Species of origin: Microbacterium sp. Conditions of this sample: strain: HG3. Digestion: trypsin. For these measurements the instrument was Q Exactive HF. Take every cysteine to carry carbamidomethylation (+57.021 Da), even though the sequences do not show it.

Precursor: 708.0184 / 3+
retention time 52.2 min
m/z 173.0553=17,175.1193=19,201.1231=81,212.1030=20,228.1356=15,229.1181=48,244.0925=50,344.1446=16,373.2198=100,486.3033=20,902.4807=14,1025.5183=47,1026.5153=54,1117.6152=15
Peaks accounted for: int. DG 173.0553 | y1 175.1193 | a2 201.1231 | int. GAV 228.1356 | b2 229.1181 | int. DGA 244.0925 | b3 344.1446 | y3 373.2198 | y4 486.3033 | y8 1025.5183 | y8 iso1 1026.5153
Hits:
  VEDGAVGGQANVWSEHLPTR: fairly confident
PTMs: none
Monoisotopic mass: 2121.0239 Da
Precursor error: +4.4 ppm
Matched intensity: 91%
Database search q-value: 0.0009
Neutral mass: 2121.033 Da
Order not shown by the fragments: V1-E2, G4-V12, W13-H16, P18-T19